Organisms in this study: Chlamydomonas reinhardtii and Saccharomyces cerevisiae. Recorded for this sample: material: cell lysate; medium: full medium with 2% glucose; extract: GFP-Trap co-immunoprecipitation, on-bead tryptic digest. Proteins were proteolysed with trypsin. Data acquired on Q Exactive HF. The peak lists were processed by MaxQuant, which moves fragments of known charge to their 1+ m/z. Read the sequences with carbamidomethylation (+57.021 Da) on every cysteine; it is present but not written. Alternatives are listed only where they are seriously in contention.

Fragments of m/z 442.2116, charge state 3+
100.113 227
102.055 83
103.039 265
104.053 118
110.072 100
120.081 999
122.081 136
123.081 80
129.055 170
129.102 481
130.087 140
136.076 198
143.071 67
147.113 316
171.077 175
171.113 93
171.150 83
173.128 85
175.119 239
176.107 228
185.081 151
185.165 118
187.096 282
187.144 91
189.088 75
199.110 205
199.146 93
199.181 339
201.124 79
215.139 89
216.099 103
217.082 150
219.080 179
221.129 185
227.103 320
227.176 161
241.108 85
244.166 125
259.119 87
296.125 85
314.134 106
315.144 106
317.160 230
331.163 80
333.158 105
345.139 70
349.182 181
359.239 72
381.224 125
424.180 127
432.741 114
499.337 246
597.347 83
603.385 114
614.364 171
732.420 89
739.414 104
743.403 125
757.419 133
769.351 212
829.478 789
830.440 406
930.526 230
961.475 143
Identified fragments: 147.113 y1; 244.166 y2; 499.337 y4; 614.364 y5; 743.403 y6; 830.440 y7; 961.475 y8; 129.102 y1-H2O; 130.087 y1-NH3; 221.129 a2; 102.055 E immonium; 104.053 M immonium; 120.081 F immonium
Peptide: FTDMSEDVRPK (0.99)
Molecular formula: C56H89N15O20S; Precursor mass error: +0.1 ppm; Explained intensity: 31%; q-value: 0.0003; Protein: RNA cytidine acetyltransferase (KRE33, P53914); Protein positions: 665-675; Protein's organism: Saccharomyces cerevisiae; Precursor neutral mass: 1323.613 Da; Order taken from the database: F1-D3, V8-R9